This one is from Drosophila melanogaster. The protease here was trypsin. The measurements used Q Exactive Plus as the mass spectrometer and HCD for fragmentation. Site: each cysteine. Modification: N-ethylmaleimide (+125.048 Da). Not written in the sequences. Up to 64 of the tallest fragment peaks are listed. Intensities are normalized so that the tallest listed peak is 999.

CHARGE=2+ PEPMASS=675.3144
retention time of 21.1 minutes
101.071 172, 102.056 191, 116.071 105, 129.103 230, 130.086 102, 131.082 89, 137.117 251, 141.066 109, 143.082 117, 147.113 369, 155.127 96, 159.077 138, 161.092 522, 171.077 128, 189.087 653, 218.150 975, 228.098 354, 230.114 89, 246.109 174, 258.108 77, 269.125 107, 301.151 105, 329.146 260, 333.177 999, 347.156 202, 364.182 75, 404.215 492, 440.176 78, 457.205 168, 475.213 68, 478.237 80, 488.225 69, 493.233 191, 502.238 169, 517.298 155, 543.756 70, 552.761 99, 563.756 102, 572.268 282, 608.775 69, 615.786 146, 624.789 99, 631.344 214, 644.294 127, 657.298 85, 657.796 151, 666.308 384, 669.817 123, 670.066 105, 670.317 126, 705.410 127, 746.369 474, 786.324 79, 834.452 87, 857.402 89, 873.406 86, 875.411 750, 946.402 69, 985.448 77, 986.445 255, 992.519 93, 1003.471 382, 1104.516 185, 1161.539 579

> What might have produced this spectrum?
{"TSGTQEDNLAN[+0.9840]AK": "99%"}

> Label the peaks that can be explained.
  333.177 y3
  218.150 y2
  875.411 y8
  189.087 b2
  1161.539 y11
  161.092 a2
  404.215 y4
  746.369 y7
  666.308 parent-H2O²⁺
  1003.471 y9
  147.113 y1
  228.098 b3-H2O
  572.268 y11-H2O²⁺
  329.146 b4-H2O
  986.445 y9-NH3
  129.103 y1-H2O
  631.344 y6
  347.156 b4
  102.056 imm(E)
  493.233 y9-H2O²⁺
  1104.516 y10
  246.109 b3
  101.071 imm(Q)
  502.238 y9²⁺
  457.205 b5-H2O
  517.298 y5
  615.786 y12-H2O²⁺
  159.077 int GT
  171.077 b2-H2O
  141.066 int GT-H2O
  130.086 y1-NH3
  624.789 y12²⁺
  552.761 y10²⁺
  857.402 y8-H2O
  131.082 int GT-CO
  230.114 int TQ
  258.108 int QE
  543.756 y10-H2O²⁺
  475.213 b5

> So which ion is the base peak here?
m/z 333.177 is identified as y3, representing the last 3 residues (NAK), charge 1+.